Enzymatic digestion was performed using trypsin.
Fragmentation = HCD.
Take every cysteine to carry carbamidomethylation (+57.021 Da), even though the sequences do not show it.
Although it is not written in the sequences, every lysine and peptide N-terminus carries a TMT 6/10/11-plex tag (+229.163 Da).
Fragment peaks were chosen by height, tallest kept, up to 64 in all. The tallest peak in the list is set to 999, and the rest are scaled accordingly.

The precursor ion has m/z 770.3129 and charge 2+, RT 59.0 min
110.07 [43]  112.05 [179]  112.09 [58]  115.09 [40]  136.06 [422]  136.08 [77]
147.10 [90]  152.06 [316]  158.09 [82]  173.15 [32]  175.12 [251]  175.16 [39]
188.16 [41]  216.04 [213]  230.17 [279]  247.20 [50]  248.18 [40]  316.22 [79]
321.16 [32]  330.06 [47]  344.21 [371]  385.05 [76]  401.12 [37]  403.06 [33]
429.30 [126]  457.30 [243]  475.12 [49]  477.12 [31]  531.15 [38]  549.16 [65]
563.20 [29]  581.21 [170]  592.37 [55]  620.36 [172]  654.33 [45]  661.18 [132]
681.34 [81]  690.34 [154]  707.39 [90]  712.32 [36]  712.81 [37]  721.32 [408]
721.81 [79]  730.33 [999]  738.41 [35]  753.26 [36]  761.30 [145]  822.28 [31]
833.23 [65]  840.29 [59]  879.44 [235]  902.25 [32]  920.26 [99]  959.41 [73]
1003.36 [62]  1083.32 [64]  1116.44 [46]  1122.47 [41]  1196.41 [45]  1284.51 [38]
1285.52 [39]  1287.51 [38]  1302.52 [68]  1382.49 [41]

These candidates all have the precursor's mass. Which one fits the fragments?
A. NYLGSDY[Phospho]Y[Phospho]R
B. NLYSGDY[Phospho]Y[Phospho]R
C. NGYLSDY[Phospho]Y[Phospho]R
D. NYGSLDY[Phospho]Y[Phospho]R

The answer is B, NLYSGDY[Phospho]Y[Phospho]R. A count of matched b and y ions gives 8 for A, 12 for B, 6 for C and 6 for D.

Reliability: confident
Fragment ions: 112.09 (imm(R-NH3)) | 136.08 (imm(Y)) | 158.09 (y1-NH3) | 175.12 (y1) | 216.04 (imm(Y(ph))) | 230.17 (whole tag) | 316.22 (a1) | 344.21 (b1) | 401.12 (y2-NH3) | 429.30 (a2) | 457.30 (b2) | 592.37 (a3) | 620.36 (b3) | 661.18 (y3) | 707.39 (b4) | 721.32 (precursor-H3PO4^2) | 761.30 (precursor-H2O^2) | 833.23 (y5) | 879.44 (b6) | 902.25 (y6-H2O) | 920.26 (y6) | 1083.32 (y7) | 1122.47 (b7) | 1196.41 (y8)